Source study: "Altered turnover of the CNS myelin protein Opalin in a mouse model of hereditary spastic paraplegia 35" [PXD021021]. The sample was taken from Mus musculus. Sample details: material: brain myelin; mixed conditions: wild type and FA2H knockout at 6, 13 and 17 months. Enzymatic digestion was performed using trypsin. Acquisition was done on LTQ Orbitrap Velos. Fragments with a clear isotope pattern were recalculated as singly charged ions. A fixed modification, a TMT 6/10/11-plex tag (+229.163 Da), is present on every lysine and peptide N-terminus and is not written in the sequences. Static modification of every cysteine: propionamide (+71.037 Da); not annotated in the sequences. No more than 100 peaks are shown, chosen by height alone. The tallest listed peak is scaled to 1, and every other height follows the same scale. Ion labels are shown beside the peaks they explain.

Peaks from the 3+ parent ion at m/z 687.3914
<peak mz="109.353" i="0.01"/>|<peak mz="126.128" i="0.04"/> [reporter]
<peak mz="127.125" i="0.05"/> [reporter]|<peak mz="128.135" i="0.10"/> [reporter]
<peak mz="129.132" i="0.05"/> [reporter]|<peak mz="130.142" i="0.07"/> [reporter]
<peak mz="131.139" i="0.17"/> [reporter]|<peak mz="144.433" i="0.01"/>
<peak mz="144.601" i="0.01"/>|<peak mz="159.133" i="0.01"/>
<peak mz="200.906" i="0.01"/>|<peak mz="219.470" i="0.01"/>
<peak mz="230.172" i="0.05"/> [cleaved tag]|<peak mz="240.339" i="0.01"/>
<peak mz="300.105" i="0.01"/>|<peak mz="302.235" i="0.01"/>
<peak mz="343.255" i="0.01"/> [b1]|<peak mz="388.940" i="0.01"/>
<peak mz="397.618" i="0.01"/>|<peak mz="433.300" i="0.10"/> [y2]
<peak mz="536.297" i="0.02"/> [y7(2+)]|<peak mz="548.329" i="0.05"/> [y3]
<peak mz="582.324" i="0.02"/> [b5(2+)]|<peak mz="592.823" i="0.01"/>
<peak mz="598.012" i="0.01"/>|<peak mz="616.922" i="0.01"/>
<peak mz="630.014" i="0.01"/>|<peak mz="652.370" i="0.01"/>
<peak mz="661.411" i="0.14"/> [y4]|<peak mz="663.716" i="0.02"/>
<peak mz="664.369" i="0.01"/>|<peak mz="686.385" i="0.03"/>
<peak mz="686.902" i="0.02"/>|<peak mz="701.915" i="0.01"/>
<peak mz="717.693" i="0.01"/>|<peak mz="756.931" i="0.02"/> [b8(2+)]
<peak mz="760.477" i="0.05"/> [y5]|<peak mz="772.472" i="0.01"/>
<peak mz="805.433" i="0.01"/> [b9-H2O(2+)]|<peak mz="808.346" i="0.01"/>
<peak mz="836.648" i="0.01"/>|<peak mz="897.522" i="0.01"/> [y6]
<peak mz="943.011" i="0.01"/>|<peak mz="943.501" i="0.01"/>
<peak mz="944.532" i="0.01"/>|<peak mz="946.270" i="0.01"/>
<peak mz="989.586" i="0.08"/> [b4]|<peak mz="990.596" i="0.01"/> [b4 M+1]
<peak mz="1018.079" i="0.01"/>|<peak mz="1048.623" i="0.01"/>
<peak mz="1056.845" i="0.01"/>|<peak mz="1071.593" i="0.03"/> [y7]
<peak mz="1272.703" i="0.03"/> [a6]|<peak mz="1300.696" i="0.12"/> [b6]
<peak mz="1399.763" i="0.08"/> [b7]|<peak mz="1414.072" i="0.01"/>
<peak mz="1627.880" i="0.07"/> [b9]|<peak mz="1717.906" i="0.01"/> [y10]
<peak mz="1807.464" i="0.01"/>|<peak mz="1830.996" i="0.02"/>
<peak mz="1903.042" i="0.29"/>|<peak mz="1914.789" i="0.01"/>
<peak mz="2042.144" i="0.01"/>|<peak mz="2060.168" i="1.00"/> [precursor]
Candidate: LCKDCHVIDGK
Est. probability: 99%
Modified residues: only the fixed ones; Elemental formula: C81[13C]12H157N20[15N]3O24S2; Calculated monoisotopic mass: 2059.1527 Da; From protein: Tubulin polymerization-promoting protein (Tppp, Q7TQD2); Position in protein: 78-88; Taxon: Mus musculus; Neutral mass: 2059.152 Da; Order taken from the database: C2-D4, G10-K11